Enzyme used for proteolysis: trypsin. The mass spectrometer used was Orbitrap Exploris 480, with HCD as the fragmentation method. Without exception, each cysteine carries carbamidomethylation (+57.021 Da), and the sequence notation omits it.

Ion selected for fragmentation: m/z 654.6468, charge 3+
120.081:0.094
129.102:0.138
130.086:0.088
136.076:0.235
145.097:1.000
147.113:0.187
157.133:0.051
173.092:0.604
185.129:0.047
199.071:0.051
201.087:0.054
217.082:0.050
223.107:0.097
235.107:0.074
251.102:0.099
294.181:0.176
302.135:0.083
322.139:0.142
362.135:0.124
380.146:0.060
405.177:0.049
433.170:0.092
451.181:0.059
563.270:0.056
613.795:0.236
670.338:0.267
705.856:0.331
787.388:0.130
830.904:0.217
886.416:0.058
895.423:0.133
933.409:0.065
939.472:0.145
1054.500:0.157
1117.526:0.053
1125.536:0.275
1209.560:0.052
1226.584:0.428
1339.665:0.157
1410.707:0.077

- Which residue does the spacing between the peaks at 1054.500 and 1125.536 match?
  Subtraction gives 71.036, which matches the residue mass of alanine (A) (71.037).

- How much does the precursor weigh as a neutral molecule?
  That works out to 1960.919 Da: (m/z − 1.00728) × 3.

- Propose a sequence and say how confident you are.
  * TAESYALTADTMRQEFK (0.99)

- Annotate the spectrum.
  120.081 = imm F; 129.102 = y(1)-H2O+; 130.086 = y(1)-NH3+; 136.076 = imm Y; 145.097 = a(2)+; 147.113 = y(1)+; 157.133 = internal AL-CO; 173.092 = b(2)+; 185.129 = internal AL; 199.071 = internal ES-H2O; 201.087 = internal AE; 217.082 = internal ES; 223.107 = internal SY-CO; 235.107 = internal YA; 251.102 = internal SY; 294.181 = y(2)+; 302.135 = b(3)+; 322.139 = internal SYA; 362.135 = internal ESY-H2O; 380.146 = internal ESY; 405.177 = internal QEF; 451.181 = internal AESY; 563.270 = y(9)++; 613.795 = y(10)++; 670.338 = y(11)++; 705.856 = y(12)++; 787.388 = y(13)++; 830.904 = y(14)++; 886.416 = y(15)-H2O++; 895.423 = y(15)++; 939.472 = y(7)+; 1054.500 = y(8)+; 1125.536 = y(9)+; 1209.560 = y(10)-NH3+; 1226.584 = y(10)+; 1339.665 = y(11)+; 1410.707 = y(12)+

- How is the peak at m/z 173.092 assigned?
  The peak at m/z 173.092 is b(2)+: the first 2 residues (TA), charge 1+.

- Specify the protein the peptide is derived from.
  Zinc finger protein on ecdysone puffs isoform X1 (LOC113494806, A0A7E5VLA1), residues 226 to 242.